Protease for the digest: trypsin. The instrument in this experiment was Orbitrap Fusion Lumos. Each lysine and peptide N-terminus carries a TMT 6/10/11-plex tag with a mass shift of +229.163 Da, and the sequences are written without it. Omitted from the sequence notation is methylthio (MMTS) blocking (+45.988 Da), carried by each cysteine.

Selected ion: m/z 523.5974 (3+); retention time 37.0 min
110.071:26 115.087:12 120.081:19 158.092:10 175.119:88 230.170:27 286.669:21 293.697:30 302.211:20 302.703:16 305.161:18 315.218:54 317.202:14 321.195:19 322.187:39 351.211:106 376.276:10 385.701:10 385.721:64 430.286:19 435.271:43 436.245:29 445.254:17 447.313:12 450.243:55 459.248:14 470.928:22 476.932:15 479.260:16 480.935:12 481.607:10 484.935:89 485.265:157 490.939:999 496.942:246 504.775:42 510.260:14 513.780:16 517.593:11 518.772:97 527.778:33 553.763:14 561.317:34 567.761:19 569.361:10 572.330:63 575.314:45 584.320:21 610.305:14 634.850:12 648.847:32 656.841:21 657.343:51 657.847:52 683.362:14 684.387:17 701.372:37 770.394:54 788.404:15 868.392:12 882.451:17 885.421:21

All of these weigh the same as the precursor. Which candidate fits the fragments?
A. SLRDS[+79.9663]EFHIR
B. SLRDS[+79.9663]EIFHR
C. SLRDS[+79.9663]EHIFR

The answer is C. Matched b and y ions per candidate: 8 for A, 9 for B and 11 for C.

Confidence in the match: 99%
Peak identities: 110.071 [H immonium] | 120.081 [F immonium] | 158.092 [y1-NH3] | 175.119 [y1] | 230.170 [cleaved tag] | 286.669 [y4(2+)] | 293.697 [b3(2+)] | 305.161 [y2-NH3] | 317.202 [b1] | 322.187 [y2] | 351.211 [b4(2+)] | 385.701 [y6-H3PO4(2+)] | 385.721 [b5-H3PO4(2+)] | 430.286 [b2] | 435.271 [y3] | 450.243 [b6-H3PO4(2+)] | 490.939 [precursor-H3PO4(3+)] | 517.593 [precursor-H2O(3+)] | 518.772 [b7-H3PO4(2+)] | 567.761 [b7(2+)] | 569.361 [b3-NH3] | 572.330 [y4] | 575.314 [b8-H3PO4(2+)] | 648.847 [b9-H3PO4(2+)] | 683.362 [y5-H2O] | 684.387 [b4-NH3] | 701.372 [y5] | 770.394 [y6-H3PO4] | 885.421 [y7-H3PO4]